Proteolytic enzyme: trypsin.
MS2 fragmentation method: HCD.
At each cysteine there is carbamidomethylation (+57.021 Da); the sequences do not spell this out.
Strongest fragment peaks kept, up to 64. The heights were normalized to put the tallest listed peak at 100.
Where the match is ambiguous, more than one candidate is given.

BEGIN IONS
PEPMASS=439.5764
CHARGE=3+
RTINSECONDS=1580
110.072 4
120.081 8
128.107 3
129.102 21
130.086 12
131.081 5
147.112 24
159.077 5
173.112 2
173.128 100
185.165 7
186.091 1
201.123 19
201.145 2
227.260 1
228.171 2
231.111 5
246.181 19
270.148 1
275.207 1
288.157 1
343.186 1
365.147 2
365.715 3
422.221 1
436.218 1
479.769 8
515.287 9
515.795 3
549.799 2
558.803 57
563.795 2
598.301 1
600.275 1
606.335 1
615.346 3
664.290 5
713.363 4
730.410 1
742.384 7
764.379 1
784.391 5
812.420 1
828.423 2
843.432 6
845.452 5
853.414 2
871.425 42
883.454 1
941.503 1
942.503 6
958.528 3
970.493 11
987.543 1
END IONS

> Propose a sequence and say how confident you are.
SLSAIDRAGAEVK, probability 99%

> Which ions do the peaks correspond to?
129.102 = y1-H2O, 130.086 = y1-NH3, 131.081 = internal SA-CO, 147.112 = y1, 159.077 = internal SA, 173.128 = a2, 201.123 = b2, 228.171 = y2-H2O, 246.181 = y2, 270.148 = b3-H2O, 288.157 = b3, 365.715 = y7^2, 479.769 = y9^2, 515.287 = y10^2, 549.799 = y11-H2O^2, 558.803 = y11^2, 606.335 = y12-H2O^2, 615.346 = y12^2, 730.410 = y7, 828.423 = y8-NH3, 845.452 = y8, 941.503 = y9-NH3, 942.503 = b10, 958.528 = y9

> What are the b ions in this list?
b2, b3 and b10.

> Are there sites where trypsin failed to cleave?
Count: 1. Location: after R7.

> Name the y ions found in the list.
y1, y2, y7, y8, y9, y10, y11 and y12.